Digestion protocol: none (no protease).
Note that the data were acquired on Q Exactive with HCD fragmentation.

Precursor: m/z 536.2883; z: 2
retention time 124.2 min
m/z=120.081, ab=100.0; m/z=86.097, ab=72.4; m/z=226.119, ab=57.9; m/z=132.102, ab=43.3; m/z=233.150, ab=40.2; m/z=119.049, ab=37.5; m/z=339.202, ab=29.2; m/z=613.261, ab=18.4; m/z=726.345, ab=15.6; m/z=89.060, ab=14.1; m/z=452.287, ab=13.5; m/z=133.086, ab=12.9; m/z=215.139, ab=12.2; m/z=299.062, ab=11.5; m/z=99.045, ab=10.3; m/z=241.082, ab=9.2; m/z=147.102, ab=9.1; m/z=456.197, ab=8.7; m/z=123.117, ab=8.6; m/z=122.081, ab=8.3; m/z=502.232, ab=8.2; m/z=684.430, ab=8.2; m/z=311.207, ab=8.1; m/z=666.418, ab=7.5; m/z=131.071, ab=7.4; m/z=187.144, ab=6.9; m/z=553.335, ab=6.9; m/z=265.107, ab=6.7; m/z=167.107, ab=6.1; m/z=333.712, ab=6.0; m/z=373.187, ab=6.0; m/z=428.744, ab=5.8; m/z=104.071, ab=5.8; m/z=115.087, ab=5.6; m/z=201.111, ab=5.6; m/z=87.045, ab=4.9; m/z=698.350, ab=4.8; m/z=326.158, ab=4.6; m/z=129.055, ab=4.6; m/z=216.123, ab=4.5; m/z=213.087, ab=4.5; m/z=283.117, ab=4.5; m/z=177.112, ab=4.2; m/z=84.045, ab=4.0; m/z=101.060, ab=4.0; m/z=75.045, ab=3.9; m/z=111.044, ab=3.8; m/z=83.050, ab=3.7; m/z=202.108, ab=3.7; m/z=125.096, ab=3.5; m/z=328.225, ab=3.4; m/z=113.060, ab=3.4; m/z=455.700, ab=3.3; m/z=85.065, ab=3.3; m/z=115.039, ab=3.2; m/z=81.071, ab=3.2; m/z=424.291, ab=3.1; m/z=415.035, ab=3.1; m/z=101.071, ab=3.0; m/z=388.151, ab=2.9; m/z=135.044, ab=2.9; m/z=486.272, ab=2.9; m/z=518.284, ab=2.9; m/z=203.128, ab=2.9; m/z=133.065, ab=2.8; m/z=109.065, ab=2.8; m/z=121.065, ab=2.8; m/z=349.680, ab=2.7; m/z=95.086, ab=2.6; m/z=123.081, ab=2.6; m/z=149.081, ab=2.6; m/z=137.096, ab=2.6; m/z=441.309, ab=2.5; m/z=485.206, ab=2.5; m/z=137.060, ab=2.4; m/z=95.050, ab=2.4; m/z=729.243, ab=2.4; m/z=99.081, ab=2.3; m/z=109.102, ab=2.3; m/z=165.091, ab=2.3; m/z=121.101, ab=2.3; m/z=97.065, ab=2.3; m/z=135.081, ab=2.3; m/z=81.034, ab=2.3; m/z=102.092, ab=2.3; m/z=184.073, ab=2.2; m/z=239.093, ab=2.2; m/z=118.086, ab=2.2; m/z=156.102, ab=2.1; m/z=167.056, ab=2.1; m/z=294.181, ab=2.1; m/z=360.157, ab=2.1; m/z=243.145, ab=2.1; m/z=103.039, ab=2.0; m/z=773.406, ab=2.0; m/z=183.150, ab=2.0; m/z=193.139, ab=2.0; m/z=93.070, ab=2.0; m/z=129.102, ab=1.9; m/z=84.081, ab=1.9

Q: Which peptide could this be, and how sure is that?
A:
#1 [Gln->pyro-Glu]-QEFPQILTL	0.99

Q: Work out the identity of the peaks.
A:
y1: 132.102
y2: 233.150
y6: 684.430
b2: 241.082
b3: 388.151
b4: 485.206
b5: 613.261
b6: 726.345
y2-18: 215.139
y3-18: 328.225
y4-18: 441.309
y6-18: 666.418
a1: 84.045
a2: 213.087
a3: 360.157
a6: 698.350
internal PQ: 226.119
internal PQI: 339.202
internal FPQ: 373.187
internal PQIL: 452.287
internal FPQI: 486.272
internal EFPQ: 502.232
internal PQILT: 553.335
imm. L/I: 86.097
imm. Q: 101.071
imm. F: 120.081

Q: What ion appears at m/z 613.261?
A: It is b5 at m/z 613.261: the first 5 residues (QEFPQ), charge 1+.

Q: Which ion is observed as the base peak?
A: mz=120.081; ion=imm. F; description=the immonium ion of phenylalanine